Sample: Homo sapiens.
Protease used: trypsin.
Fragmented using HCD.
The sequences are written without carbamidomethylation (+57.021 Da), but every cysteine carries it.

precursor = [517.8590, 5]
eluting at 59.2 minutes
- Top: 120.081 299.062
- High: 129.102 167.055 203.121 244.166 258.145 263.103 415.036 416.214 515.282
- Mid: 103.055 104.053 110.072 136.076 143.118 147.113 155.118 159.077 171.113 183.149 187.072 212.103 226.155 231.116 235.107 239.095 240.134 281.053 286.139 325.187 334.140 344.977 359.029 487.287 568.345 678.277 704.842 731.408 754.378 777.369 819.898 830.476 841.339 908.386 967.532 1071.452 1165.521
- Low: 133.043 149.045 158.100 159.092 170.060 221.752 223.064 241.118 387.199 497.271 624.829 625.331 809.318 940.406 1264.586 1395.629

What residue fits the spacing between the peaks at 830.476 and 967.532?
The separation is 137.056, consistent with histidine (H) at residue mass 137.059.

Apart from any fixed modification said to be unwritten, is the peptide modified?
Negative.

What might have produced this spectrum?
KESAVFDAVMVCSGHHVYPNLPK, probability 99%

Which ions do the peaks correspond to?
imm. M: 104.053
imm. H: 110.072
imm. F: 120.081
y1-18: 129.102
imm. C(cam): 133.043
imm. Y: 136.076
AV-28 internal: 143.118
y1: 147.113
SA internal: 159.077
AV internal: 171.113
DA internal: 187.072
VM-28 internal: 203.121
PN internal: 212.103
y2-18: 226.155
VM internal: 231.116
FD-28 internal: 235.107
b2-18: 240.134
b2-17: 241.118
y2: 244.166
b2: 258.145
FD internal: 263.103
DAV internal: 286.139
PNL internal: 325.187
FDA internal: 334.140
b4: 416.214
a5: 487.287
b5-18: 497.271
b5: 515.282
y5: 568.345
y11^2: 624.829
y11^2+i: 625.331
y12^2: 704.842
y6: 731.408
y13^2: 754.378
y14^2: 819.898
y7: 830.476
y8: 967.532